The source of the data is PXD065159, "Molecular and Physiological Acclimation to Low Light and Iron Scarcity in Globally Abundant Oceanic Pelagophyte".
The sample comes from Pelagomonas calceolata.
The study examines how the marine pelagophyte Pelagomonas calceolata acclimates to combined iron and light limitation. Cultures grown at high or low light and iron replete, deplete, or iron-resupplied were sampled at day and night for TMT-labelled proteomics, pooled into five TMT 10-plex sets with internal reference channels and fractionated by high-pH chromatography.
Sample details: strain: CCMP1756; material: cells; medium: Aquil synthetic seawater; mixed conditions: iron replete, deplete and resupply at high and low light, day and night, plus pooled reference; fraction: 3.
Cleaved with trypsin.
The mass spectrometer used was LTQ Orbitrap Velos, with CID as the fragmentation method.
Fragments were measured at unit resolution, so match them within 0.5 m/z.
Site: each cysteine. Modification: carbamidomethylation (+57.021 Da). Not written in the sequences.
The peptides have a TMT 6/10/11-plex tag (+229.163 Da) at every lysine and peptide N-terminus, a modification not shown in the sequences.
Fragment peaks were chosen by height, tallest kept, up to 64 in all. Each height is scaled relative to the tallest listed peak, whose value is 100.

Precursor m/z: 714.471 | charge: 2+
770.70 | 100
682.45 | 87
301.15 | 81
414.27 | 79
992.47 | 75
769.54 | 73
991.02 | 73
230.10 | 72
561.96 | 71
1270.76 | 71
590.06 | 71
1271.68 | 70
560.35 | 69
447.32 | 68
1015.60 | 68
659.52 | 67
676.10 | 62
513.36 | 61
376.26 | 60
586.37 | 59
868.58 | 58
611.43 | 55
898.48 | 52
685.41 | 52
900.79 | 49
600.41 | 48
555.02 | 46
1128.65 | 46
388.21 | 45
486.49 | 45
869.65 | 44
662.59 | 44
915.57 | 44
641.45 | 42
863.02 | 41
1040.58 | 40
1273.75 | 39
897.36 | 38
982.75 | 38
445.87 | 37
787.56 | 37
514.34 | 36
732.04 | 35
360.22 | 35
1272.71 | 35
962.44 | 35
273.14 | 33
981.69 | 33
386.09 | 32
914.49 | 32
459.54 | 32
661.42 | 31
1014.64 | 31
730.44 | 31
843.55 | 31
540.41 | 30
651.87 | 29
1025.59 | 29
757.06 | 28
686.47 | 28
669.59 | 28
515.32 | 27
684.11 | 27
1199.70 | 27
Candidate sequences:
1. ALVQQVIAK, probability 99%
Modifications: only the fixed ones | Monoisotopic mass: 1426.9277 Da | Explained intensity: 27% | Backbone bonds with an ion: 8 of 8 | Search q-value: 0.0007 | Taxon: Pelagomonas calceolata | Order taken from the database: none
Annotated peaks: {"a1": 273.14, "b1": 301.15, "y1": 376.26, "b2": 414.27, "y2": 447.32, "b3": 513.36, "y3": 560.35, "b4": 641.45, "y4": 659.52, "b5": 769.54, "y5": 787.56, "b6": 868.58, "y6": 915.57, "b7": 981.69, "y7": 1014.64}